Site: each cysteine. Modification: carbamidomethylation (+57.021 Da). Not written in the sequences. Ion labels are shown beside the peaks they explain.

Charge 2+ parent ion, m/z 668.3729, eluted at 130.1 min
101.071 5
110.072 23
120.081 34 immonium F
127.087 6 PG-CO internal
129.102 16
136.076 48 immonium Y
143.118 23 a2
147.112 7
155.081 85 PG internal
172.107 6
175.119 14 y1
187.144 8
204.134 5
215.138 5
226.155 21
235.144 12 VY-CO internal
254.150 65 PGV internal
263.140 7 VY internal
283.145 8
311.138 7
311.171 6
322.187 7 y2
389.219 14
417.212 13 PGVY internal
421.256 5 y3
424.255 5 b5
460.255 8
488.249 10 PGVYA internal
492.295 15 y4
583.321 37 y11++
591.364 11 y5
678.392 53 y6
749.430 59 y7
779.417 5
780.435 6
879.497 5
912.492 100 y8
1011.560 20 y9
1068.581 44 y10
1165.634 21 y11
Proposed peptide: GIPGVYASVAVFR
ID confidence: confident, 99%
Formula: C63H98N16O16 | Bonds covered: 11 of 12 | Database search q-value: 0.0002 | Measured neutral mass: 1334.731 Da | Residues whose order the peaks leave open: G1-I2

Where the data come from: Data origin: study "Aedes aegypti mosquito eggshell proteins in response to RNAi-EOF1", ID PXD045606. The sample analysed here came from Aedes aegypti aegypti. Sample conditions: material: eggshell from mature ovarian follicles; extract: 6 M guanidine hydrochloride extraction, gel band; time: 4 days after blood meal. Digestion was done with trypsin. The peptides were measured on Q Exactive Plus.